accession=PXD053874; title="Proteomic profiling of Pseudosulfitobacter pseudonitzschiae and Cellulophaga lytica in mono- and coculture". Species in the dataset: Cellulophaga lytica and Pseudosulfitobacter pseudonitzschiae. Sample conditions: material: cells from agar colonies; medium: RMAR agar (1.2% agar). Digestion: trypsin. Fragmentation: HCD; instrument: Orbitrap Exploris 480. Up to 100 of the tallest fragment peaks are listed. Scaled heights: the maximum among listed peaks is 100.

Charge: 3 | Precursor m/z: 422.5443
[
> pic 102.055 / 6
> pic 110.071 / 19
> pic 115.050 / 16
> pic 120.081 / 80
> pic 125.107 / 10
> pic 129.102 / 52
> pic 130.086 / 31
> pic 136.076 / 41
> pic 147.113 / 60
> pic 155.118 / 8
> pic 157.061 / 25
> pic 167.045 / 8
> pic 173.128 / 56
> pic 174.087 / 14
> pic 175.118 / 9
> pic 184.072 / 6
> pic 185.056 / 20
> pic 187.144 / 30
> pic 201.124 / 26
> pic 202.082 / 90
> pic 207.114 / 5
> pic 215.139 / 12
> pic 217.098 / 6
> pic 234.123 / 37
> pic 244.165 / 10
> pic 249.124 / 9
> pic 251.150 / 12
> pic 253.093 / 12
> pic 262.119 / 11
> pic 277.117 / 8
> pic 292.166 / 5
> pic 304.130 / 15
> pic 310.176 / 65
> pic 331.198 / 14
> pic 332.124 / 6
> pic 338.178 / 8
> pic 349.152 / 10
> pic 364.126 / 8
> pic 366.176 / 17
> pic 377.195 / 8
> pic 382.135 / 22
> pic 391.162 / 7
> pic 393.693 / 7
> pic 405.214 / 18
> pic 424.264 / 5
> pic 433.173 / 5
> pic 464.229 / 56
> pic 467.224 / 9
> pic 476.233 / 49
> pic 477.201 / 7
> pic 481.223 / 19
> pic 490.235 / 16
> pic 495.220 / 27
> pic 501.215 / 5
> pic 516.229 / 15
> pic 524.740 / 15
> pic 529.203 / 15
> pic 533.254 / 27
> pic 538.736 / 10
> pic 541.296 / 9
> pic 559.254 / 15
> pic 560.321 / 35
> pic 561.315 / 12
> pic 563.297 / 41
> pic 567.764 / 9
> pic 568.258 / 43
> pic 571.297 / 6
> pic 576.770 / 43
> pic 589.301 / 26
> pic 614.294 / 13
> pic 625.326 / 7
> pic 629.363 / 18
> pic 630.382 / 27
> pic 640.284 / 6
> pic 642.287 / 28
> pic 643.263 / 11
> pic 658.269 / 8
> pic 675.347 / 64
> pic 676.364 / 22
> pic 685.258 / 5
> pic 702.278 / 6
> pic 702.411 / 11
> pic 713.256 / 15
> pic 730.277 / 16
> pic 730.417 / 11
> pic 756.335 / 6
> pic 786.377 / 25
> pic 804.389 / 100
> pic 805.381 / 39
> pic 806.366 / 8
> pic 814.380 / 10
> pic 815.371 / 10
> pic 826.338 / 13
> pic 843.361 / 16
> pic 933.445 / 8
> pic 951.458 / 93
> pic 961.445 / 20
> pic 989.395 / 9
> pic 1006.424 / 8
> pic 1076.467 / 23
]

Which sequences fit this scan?
LSNFEDHIYK, high, 99%

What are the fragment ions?
804.39: y6, 951.46: y7, 202.08: int. SN, 120.08: imm. F, 310.18: y2, 675.35: y5, 147.11: y1, 173.13: a2, 129.10: y1-H2O, 476.23: y7^2, 576.77: y9^2, 568.26: y9-NH3^2, 136.08: imm. Y, 234.12: int. NF-CO, 560.32: y4, 130.09: y1-NH3, 533.25: y8^2, 495.22: int. EDHI, 201.12: b2, 786.38: y6-H2O, 382.14: int. EDH, 110.07: imm. H, 366.18: int. DHI, 843.36: b7, 524.74: y8-NH3^2, 529.20: int. FEDH, 174.09: int. SN-CO, 826.34: b7-NH3, 253.09: int. DH, 251.15: int. HI, 262.12: int. NF, 815.37: a7, 349.15: int. SNF, 249.12: int. FE-CO, 467.22: y7-H2O^2, 567.76: y9-H2O^2, 338.18: y5^2, 933.45: y7-H2O, 277.12: int. FE, 364.13: int. EDH-H2O, 393.69: y6-H2O^2, 184.07: int. SN-H2O, 102.06: imm. E, 292.17: y2-H2O
Probable second peptide in the scan: M[+15.9949]KDVVIVSMAR/3 at m/z 422.23, with 175.12: y1, 377.20: y3, 391.16: b3, 464.23: y4, 490.24: b4, 563.30: y5, 589.30: b5